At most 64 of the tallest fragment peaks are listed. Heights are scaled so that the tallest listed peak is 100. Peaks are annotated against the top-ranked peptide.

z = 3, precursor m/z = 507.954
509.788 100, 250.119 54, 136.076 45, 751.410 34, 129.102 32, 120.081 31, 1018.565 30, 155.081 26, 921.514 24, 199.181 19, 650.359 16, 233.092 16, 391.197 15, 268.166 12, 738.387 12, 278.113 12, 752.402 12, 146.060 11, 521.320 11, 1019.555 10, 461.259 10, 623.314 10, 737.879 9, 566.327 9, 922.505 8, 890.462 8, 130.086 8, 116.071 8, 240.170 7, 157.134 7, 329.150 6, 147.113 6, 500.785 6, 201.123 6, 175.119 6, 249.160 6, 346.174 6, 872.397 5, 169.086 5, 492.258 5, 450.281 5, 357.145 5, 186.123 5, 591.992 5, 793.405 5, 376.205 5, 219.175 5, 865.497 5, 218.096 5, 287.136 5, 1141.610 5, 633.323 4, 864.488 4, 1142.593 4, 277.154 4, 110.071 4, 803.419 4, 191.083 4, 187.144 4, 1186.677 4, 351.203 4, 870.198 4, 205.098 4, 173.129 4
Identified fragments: 147.113 -> y1; 450.281 -> y3; 521.320 -> y4; 650.359 -> y5; 751.410 -> y6; 376.205 -> y6^2; 864.488 -> y7; 921.514 -> y8; 461.259 -> y8^2; 1018.565 -> y9; 509.788 -> y9^2; 566.327 -> y10^2; 278.113 -> b2; 391.197 -> b3; 129.102 -> y1-18; 130.086 -> y1-17; 500.785 -> y9-18^2; 250.119 -> a2; 155.081 -> internal PG; 249.160 -> internal YL-28; 268.166 -> internal IPG; 277.154 -> internal YL; 120.081 -> immonium F; 136.076 -> immonium Y; 865.497 -> y7 M+1
Plausible peptides:
* NYLIPGITEAFRK, probability 99%
Modifications: none | Elemental formula: C71H112N18O19 | Calculated mass: 1520.8351 Da | Share of listed intensity explained: 66% | Cleavages seen: 10 of 12 | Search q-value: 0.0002 | Measured neutral mass: 1520.840 Da | Residues whose order the peaks leave open: N1-Y2, F11-R12

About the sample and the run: Species in the dataset: Anaerostipes caccae and Pseudoramibacter alactolyticus. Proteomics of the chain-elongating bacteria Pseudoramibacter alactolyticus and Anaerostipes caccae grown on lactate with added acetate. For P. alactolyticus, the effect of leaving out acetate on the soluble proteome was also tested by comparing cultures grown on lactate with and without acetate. The protease used was trypsin. The spectra come from Q Exactive, and fragmentation was by HCD.